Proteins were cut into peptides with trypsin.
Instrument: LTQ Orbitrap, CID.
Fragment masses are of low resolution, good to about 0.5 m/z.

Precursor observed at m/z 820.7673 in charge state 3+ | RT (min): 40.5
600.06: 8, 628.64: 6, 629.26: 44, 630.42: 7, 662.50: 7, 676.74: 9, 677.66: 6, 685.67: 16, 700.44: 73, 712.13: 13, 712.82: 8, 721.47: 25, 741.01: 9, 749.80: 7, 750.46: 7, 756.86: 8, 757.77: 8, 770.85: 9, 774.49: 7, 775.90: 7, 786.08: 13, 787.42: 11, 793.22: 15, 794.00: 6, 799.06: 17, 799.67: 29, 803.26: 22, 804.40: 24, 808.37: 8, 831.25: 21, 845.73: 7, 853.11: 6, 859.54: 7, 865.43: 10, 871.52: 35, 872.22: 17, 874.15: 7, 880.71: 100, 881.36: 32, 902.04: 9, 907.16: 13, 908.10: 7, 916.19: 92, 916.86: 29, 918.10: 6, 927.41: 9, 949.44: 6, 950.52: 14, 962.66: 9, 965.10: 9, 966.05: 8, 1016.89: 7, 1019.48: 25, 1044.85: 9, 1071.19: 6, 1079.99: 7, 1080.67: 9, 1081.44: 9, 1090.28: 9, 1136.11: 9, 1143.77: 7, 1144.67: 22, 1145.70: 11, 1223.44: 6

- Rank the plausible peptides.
    EAVETKLPNLQFAGYVAPDELR [secure]

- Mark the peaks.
  y(5) 629.26, y(6) 700.44, y(8) 962.66, y(9) 1019.48, y(16)^2 902.04, b(13)^2 721.47, b(14)^2 749.80, b(16)^2 880.71, b(17)^2 916.19, b(18)^2 965.10, b(21)^2 1143.77, b(14)-18^2 741.01, y(5) M+1 630.42

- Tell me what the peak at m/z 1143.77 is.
  The ion b(21)^2 accounts for m/z 1143.77: the first 21 residues (EAVETKLPNLQFAGYVAPDEL), charge 2+.

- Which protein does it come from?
  1,2-diacylglycerol-3-alpha-glucose alpha-1,2-glucosyltransferase (C8U37_101111, A0A2T5IR41), residues 208 to 229.